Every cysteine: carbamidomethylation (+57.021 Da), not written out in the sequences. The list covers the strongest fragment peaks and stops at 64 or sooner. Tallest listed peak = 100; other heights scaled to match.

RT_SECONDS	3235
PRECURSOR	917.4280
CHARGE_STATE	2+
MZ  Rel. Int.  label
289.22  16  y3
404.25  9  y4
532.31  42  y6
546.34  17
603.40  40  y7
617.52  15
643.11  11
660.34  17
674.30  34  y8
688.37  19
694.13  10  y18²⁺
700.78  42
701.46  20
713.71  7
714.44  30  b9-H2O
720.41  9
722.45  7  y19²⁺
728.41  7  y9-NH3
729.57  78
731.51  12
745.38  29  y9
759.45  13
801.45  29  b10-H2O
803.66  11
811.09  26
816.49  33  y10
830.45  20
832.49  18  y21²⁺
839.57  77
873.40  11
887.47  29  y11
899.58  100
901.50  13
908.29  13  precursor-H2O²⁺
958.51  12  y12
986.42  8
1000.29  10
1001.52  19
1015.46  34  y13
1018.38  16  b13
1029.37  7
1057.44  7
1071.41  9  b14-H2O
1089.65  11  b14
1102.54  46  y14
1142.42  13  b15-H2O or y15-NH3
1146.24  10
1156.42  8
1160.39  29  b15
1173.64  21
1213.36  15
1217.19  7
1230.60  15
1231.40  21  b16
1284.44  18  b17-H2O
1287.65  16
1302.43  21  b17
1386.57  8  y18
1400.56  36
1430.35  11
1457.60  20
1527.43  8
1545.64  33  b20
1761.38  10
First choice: GIGYGP(ox)GGGSGAAAAAAGADGGR - 70%
Precursor neutral mass: 1832.841 Da

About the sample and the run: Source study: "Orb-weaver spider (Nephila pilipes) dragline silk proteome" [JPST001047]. The sample was taken from Nephila pilipes. Conditions of this sample: material: dragline silk. Digestion was done with trypsin. The mass spectrometer used for acquisition was LTQ Orbitrap. The fragment scans are low resolution (about ±0.5 m/z).